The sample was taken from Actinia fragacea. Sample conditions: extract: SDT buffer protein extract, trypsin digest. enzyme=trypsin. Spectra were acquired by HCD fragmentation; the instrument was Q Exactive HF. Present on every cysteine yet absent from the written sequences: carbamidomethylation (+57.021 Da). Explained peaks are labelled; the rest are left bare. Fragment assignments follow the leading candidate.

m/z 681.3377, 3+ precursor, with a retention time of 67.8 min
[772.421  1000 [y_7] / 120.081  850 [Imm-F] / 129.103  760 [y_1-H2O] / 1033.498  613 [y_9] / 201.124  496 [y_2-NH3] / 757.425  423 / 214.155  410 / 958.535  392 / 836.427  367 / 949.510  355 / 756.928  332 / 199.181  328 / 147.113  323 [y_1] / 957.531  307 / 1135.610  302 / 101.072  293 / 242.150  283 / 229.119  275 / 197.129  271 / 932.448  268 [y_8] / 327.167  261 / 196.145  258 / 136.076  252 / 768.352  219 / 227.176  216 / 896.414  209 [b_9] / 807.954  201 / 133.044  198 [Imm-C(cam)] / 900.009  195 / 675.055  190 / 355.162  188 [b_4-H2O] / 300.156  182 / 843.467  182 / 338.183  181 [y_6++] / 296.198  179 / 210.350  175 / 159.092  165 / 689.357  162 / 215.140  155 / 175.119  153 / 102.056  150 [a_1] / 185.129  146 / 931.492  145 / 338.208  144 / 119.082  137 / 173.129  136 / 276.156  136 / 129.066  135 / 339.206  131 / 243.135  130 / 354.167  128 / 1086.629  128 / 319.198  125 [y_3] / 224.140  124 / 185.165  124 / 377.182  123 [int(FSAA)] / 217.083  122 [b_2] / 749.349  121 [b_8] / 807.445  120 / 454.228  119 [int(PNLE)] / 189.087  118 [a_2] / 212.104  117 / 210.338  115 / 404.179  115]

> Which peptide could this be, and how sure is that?
ESGVFSAAFITCPNLETAK
Confidence in the match: 99%

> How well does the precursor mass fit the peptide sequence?
Calculated m/z 681.3348 implies an error of +4.2 ppm.

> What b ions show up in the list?
b2, b8 and b9.